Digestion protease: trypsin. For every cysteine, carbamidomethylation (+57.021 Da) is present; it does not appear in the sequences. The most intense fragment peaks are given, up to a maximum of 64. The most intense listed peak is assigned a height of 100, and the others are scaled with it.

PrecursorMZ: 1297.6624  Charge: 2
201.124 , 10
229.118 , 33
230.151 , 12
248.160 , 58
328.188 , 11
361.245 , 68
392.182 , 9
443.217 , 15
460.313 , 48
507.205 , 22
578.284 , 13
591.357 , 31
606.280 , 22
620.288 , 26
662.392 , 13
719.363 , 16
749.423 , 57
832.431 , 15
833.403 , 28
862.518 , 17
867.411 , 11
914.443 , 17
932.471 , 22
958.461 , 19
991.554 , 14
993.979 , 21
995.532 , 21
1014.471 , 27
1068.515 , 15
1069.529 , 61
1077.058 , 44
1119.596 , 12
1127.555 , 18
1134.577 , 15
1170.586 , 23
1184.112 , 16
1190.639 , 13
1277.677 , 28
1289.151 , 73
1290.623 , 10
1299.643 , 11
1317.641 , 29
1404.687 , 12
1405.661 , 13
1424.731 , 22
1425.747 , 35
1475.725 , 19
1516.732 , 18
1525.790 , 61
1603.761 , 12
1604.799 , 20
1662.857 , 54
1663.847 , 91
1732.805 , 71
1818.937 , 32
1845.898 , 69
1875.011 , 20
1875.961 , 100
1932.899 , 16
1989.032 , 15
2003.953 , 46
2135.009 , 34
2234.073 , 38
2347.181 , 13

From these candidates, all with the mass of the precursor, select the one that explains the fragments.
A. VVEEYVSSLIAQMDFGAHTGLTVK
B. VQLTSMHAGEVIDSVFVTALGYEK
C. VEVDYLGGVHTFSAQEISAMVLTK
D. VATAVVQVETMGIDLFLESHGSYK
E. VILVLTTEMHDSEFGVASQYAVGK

C: VEVDYLGGVHTFSAQEISAMVLTK. Ion matches (b and y): 10 for A, 2 for B, 37 for C, 0 for D and 0 for E.

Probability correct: 99%
Fragment assignments:
248.160	y(2)+
361.245	y(3)+
460.313	y(4)+
591.357	y(5)+
662.392	y(6)+
749.423	y(7)+
862.518	y(8)+
991.554	y(9)+
1119.596	y(10)+
1190.639	y(11)+
1277.677	y(12)+
1424.731	y(13)+
1525.790	y(14)+
1662.857	y(15)+
1818.937	y(17)+
1875.961	y(18)+
1989.032	y(19)+
229.118	b(2)+
328.188	b(3)+
443.217	b(4)+
606.280	b(5)+
719.363	b(6)+
833.403	b(8)+
932.471	b(9)+
1069.529	b(10)+
1170.586	b(11)+
1317.641	b(12)+
1404.687	b(13)+
1475.725	b(14)+
1603.761	b(15)+
1732.805	b(16)+
1845.898	b(17)+
1932.899	b(18)+
2003.953	b(19)+
2135.009	b(20)+
2234.073	b(21)+
2347.181	b(22)+
230.151	y(2)-H2O+
1299.643	b(12)-H2O+
914.443	b(17)-H2O++
958.461	b(18)-NH3++
993.979	b(19)-NH3++
201.124	a(2)+
578.284	a(5)+
1289.151	parent-NH3++
392.182	int. DYL
507.205	int. EVDY
1663.847	y(15)+ M+1